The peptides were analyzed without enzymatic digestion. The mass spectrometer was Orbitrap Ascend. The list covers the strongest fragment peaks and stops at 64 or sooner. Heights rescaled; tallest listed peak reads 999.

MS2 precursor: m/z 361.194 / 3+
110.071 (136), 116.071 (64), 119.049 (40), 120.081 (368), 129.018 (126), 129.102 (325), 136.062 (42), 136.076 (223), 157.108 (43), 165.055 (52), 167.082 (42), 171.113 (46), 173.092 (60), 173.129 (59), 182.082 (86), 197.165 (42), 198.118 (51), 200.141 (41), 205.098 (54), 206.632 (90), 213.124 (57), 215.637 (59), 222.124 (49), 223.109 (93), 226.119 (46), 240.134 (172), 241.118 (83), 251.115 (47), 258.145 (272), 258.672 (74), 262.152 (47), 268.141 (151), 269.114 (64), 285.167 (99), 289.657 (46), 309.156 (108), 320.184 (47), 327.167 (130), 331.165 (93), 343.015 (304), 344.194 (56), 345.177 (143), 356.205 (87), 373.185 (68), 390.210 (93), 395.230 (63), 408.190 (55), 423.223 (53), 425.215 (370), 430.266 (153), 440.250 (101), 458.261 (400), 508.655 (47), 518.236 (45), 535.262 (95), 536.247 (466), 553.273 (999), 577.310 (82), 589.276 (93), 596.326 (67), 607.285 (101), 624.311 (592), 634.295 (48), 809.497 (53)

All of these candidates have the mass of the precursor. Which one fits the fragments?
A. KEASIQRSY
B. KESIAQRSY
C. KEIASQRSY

Select B (KESIAQRSY). Matched ions (b and y): 5 for A, 9 for B and 5 for C.

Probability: 99%
Fragment matches: 136.076 is immonium Y | 173.092 is b3²⁺ | 182.082 is y1 | 240.134 is b2-H2O | 241.118 is b2-NH3 | 258.145 is b2 | 269.114 is y2 | 285.167 is int QR | 327.167 is b3-H2O | 345.177 is b3 | 356.205 is int AQR | 408.190 is y3-NH3 | 425.215 is y3 | 430.266 is a4 | 440.250 is b4-H2O | 458.261 is b4 | 535.262 is y4-H2O | 536.247 is y4-NH3 | 553.273 is y4 | 607.285 is y5-NH3 | 624.311 is y5